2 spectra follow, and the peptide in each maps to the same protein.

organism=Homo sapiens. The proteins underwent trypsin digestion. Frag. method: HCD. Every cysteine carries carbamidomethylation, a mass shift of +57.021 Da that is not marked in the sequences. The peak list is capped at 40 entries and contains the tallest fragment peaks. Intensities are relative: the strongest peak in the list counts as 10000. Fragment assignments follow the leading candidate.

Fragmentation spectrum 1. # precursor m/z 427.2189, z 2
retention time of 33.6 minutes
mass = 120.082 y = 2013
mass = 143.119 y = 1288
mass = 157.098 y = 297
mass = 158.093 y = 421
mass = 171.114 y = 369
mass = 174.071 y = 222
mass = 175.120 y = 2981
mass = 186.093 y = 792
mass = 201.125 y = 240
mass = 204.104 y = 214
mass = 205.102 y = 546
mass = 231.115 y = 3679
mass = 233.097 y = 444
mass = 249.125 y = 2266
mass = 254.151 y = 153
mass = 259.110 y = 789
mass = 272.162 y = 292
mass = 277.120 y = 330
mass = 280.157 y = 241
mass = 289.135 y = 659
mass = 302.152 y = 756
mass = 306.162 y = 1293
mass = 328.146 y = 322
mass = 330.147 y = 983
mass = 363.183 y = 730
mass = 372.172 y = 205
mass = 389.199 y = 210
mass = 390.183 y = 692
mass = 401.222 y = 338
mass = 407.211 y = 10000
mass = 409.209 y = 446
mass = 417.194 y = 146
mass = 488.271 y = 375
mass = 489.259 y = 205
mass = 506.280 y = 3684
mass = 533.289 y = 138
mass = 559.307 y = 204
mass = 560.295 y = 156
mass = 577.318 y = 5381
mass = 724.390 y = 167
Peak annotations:
mz,ion
175.12,y1 +R
306.16,y2 +M
407.21,y3 +T
506.28,y4 +V
577.32,y5 +A
724.39,y6 +F
277.12,b2 +EF
158.09,y1-NH3
289.14,y2-NH3
389.20,y3-H2O
390.18,y3-NH3
488.27,y4-H2O
559.31,y5-H2O
560.30,y5-NH3
280.16,y5-H2O++
259.11,b2-H2O
330.15,b3-H2O
249.13,a2
143.12,internal AV-CO
171.11,internal AV
201.13,internal VT
205.10,internal TM-CO
233.10,internal TM
254.15,internal AVT-H2O
272.16,internal AVT
120.08,immonium F
First choice: EFAVTMR
P(correct): 0.99

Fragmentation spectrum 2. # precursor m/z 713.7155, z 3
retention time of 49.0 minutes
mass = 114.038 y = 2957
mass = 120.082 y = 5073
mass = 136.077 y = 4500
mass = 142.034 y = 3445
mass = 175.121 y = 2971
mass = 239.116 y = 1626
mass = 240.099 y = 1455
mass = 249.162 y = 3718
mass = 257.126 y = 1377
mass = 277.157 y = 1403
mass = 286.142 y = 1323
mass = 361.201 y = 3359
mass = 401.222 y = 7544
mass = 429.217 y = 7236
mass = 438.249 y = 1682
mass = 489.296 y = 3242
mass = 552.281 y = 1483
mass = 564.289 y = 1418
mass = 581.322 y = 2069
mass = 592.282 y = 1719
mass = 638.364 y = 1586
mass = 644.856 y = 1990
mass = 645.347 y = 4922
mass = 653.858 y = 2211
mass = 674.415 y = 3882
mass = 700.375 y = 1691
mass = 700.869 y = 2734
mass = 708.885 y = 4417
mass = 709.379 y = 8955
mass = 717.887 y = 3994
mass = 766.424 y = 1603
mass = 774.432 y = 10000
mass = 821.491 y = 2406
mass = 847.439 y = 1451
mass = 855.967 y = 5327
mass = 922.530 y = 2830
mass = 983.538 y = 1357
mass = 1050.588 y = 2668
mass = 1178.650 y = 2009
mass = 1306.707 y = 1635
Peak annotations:
mz,ion
175.12,y1 +R
361.20,y2 +W
489.30,y3 +K
674.42,y5 +GK
821.49,y6 +F
922.53,y7 +T
1050.59,y8 +Q
1178.65,y9 +Q
1306.71,y10 +Q
653.86,y10++
717.89,y11++ +Q
774.43,y12++ +L
855.97,y13++ +Y
429.22,b4
592.28,b5 +Y
581.32,y9-NH3++
644.86,y10-H2O++
645.35,y10-NH3++
708.89,y11-H2O++
709.38,y11-NH3++
847.44,y13-NH3++
401.22,a4
564.29,a5
249.16,internal LY-CO
257.13,internal QQ
277.16,internal LY
120.08,immonium F
136.08,immonium Y
First choice: [Gln->pyro-Glu]-QGFLYLQQQQTFGKKWR
P(correct): 0.99

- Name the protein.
  Docking protein 2 (DOK2, O60496).

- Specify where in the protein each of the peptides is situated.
  QGFLYLQQQQTFGKKWR (8-24), EFAVTMR (150-156).

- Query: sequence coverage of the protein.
  Together they cover 24 out of 412 residues (6%).